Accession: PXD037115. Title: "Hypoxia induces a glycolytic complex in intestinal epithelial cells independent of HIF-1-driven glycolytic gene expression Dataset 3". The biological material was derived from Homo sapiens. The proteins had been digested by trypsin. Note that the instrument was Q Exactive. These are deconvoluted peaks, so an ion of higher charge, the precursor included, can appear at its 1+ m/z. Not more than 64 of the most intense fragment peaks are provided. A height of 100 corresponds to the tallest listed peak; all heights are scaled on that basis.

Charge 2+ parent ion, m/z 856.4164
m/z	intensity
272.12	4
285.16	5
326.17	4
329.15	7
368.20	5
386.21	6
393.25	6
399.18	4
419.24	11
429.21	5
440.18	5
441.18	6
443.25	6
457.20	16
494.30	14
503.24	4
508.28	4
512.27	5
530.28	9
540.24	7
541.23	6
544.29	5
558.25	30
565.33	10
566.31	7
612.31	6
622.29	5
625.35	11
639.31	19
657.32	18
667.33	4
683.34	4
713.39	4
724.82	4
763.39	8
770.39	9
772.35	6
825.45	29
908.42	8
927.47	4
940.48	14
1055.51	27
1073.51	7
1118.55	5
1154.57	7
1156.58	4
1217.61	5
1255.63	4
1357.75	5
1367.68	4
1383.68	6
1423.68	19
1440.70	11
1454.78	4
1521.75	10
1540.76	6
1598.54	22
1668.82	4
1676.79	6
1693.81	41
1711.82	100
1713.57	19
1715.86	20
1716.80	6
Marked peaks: b_3 272.12; b_4 329.15; internal VGQT 386.21; y_3 393.25; a_5 429.21; b_5-NH3 440.18; b_5 457.20; y_4 494.30; b_6-H2O 540.24; b_6-NH3 541.23; b_6 558.25; y_5 565.33; b_7-H2O 639.31; b_7 657.32; y_12-H2O²⁺ 683.34; y_14²⁺ 770.39; b_8 772.35; y_7 825.45; y_8 940.48; y_9 1055.51; y_10 1154.57; y_11 1255.63; y_12 1383.68; y_13-NH3 1423.68; y_13 1440.70; y_14-H2O 1521.75; parent 1711.82
Likeliest peptide: GDVGQTVDDPYATFVK (0.99)
Elemental formula: C76H114N18O27 | Calculated mass: 1710.8101 Da | Mass error: +4.8 ppm | Share of listed intensity explained: 58% | Bonds covered: 11 of 15 | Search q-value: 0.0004 | From protein: Cofilin-1 (CFL1, P23528) | Taxon: Homo sapiens | Precursor neutral mass: 1710.818 Da | Specificity: one end was not made by the enzyme